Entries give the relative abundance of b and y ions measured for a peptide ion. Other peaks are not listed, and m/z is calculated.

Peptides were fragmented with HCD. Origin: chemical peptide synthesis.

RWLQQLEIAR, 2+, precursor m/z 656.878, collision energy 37
175.1190 100 y1
246.1561 10 y2
301.1870 4 y5(2+)
343.1877 5 b2
356.6981 11 b5(2+)
359.2401 42 y3
413.2401 6 b6(2+)
456.2718 10 b3
477.7614 4 b7(2+)
488.2827 7 y4
584.3303 19 b4
601.3668 12 y5
712.3889 31 b5
729.4254 12 y6
825.4730 15 b6
857.4839 16 y7
954.5156 61 b7
970.5680 29 y8
1067.5996 12 b8
1138.6367 13 b9
1156.6473 35 y9

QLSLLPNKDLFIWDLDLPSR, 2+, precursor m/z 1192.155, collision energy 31
175.1190 5 y1
242.1499 37 b2
329.1819 26 b3
359.2037 34 y3
442.2660 45 b4
472.2878 100 y4
555.3501 21 b5
587.3148 8 y5
700.3988 47 y6
809.4354 5 y13(2+)
815.4258 16 y7
866.4568 3 y14(2+)
914.9832 68 y15(2+)
971.5253 24 y16(2+)
1001.5051 37 y8
1009.5677 8 b9
1028.0673 5 y17(2+)
1071.5834 21 y18(2+)
1114.5891 21 y9
1122.6517 5 b10
1128.1254 3 y19(2+)
1261.6576 18 y10
1269.7201 3 b11
1374.7416 18 y11
1382.8042 3 b12
1489.7686 21 y12
1617.8635 5 y13
1731.9065 5 y14
1828.9592 50 y15
1942.0433 3 y16

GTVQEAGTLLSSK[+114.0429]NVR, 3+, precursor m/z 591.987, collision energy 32
159.0764 10 b2
175.1190 8 y1
258.1448 1 b3
274.1874 4 y2
359.2037 4 y5(2+)
386.2034 1 b4
388.2303 10 y3
402.7198 8 y6(2+)
459.2618 6 y7(2+)
515.2460 2 b5
515.8038 3 y8(2+)
566.3276 1 y9(2+)
594.8384 3 y10(2+)
630.3682 14 y4
694.8782 4 y12(2+)
717.4002 28 y5
744.3522 1 b8
750.8863 6 b14(2+)
758.9075 2 y13(2+)
804.4323 100 y6
917.5163 50 y7
1030.6003 17 y8
1131.6481 4 y9
1188.6696 9 y10
1259.7067 8 y11
1388.7493 2 y12

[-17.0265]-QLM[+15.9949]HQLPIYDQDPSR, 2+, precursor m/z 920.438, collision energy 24
175.1190 2 y1
359.2037 65 y3
372.1588 3 b3
474.2307 3 y4
509.2177 13 b4
602.2892 18 y5
637.2762 42 b5
717.3162 7 y6
734.8626 15 y12(2+)
750.3604 71 b6
808.3803 4 y13(2+)
847.4131 3 b7
880.3795 11 y7
960.4971 9 b8
993.4636 3 y8
1090.5164 100 y9
1123.5604 5 b9
1203.6005 29 y10
1238.5874 8 b10
1331.6591 9 y11
1481.6730 21 b12

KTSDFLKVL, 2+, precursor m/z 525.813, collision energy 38
132.1019 29 y1
230.1499 21 b2
231.1703 71 y2
317.1819 7 b3
359.2653 50 y3
432.2089 50 b4
460.2660 14 b8(2+)
579.2773 43 b5
692.3614 100 b6
820.4564 43 b7
821.4767 21 y7

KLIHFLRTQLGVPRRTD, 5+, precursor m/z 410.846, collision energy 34
134.0448 3 y1
246.6683 2 b4(2+)
322.6774 3 y5(2+)
355.2704 2 b3
391.1936 1 y3
400.7223 14 y7(2+)
433.5811 8 y11(3+)
457.2643 9 y8(2+)
471.2758 44 y12(3+)
492.3293 2 b4
520.2986 100 y13(3+)
521.2936 13 y9(2+)
565.9849 73 y14(3+)
571.8174 5 y10(2+)
603.6796 12 y15(3+)

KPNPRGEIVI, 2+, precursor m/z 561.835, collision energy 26
132.1019 9 y1
226.1550 7 b2
231.1703 10 y2
340.1979 3 b3
390.2116 6 b7(2+)
446.7536 18 b8(2+)
496.2878 100 b9(2+)
497.7876 32 y9(2+)
593.3518 3 b5
779.4158 2 b7
783.4723 9 y7
892.4999 11 b8
897.5153 12 y8
991.5684 9 b9
994.5680 42 y9

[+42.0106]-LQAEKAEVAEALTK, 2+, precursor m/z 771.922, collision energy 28
147.1128 26 y1
248.1605 64 y2
284.1605 100 b2
355.1976 82 b3
361.2445 25 y3
432.2816 32 y4
484.2402 21 b4
491.7638 12 b9(2+)
530.3058 24 y10(2+)
556.2852 30 b10(2+)
561.3243 10 y5
591.8037 6 b11(2+)
594.8271 17 y11(2+)
630.3457 35 y12(2+)
632.3614 23 y6
683.3723 21 b6
694.3750 36 y13(2+)
698.8696 11 b13(2+)
731.4298 23 y7
812.4149 29 b7
860.4724 37 y8
911.4833 18 b8
931.5095 79 y9
982.5204 16 b9
1059.6045 47 y10
1111.5630 14 b10
1182.6001 23 b11
1188.6471 63 y11
1259.6842 25 y12
1295.6842 8 b12

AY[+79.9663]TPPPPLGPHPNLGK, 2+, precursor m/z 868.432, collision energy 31
147.1128 3 y1
204.1343 1 y2
315.0740 20 b2
317.2183 2 y3
416.1217 27 b3
513.1745 1 b4
515.2957 4 y10(2+)
528.3140 13 y5
563.8220 32 y11(2+)
610.2272 2 b5
612.3484 34 y12(2+)
660.8748 100 y13(2+)
711.3986 7 y14(2+)
762.4257 5 y7
819.4471 8 y8
917.4169 1 b8
1029.5840 13 y10
1126.6367 38 y11
1208.5499 1 b11
1223.6896 38 y12
1320.7423 16 y13